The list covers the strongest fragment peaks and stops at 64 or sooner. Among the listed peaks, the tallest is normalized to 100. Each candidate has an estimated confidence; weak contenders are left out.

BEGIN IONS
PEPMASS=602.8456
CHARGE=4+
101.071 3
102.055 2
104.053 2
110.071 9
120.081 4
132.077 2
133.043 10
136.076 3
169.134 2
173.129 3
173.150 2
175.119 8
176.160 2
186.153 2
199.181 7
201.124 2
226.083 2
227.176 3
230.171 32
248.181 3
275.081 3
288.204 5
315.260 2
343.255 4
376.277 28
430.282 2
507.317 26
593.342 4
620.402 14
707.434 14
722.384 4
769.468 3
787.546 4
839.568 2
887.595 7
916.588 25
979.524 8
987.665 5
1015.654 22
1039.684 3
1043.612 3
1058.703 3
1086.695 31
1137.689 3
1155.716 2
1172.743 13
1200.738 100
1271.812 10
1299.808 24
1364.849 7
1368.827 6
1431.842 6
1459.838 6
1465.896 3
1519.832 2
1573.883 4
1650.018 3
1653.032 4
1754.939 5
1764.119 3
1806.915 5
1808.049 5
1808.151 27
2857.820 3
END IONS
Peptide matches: {"[TMT6plex]-SIK[TMT6plex]EVANVC[Carbamidomethyl]NQSLMK[TMT6plex]": "99%"}
Modified residues: a TMT 6/10/11-plex tag on the N-terminus, a TMT 6/10/11-plex tag on K3, carbamidomethylation on C9 and a TMT 6/10/11-plex tag on K15
Chemical formula: C95[13C]12H185N24[15N]3O30S2
Intensity explained: 70%
Bonds covered: 13 of 14
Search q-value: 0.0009
Protein: Protein VAC14 homolog (VAC14, Q08AM6)
Location: 316-330
Precursor neutral mass: 2407.353 Da
Peak annotations:
* 376.28 = y1 +K[TMT6plex]
* 507.32 = y2 +M
* 620.40 = y3 +L
* 707.43 = y4 +S
* 430.28 = b2 +[TMT6plex]-SI
* 787.55 = b3 +K[TMT6plex]
* 916.59 = b4 +E
* 1015.65 = b5 +V
* 1086.70 = b6 +A
* 1200.74 = b7 +N
* 1299.81 = b8 +V
* 1459.84 = b9 +C[Carbamidomethyl]
* 1573.88 = b10 +N
* 987.67 = a5
* 1058.70 = a6
* 1172.74 = a7
* 1271.81 = a8
* 1431.84 = a9
* 173.13 = internal-SL-28
* 201.12 = internal-SL
* 275.08 = internal-C[Carbamidomethyl]N
* 101.07 = immonium Q
* 102.06 = immonium E
* 104.05 = immonium M
* 133.04 = immonium C(cam)
* 230.17 = intact tag

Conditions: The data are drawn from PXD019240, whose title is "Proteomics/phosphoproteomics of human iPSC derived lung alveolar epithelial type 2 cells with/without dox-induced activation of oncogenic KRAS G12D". The sample was taken from Homo sapiens. Conditions of this sample: strain: iPSC line with NKX2-1 GFP and SFTPC tdTomato reporters; material: iPSC-derived alveolar epithelial type 2 cells; genotype: doxycycline-inducible KRAS G12D in AAVS1; extract: whole proteome; tmt mix: doxycycline vs vehicle. The sample was digested using trypsin. Source instrument: Q Exactive HF-X. Charge deconvolution was applied to those fragments whose charge was readable.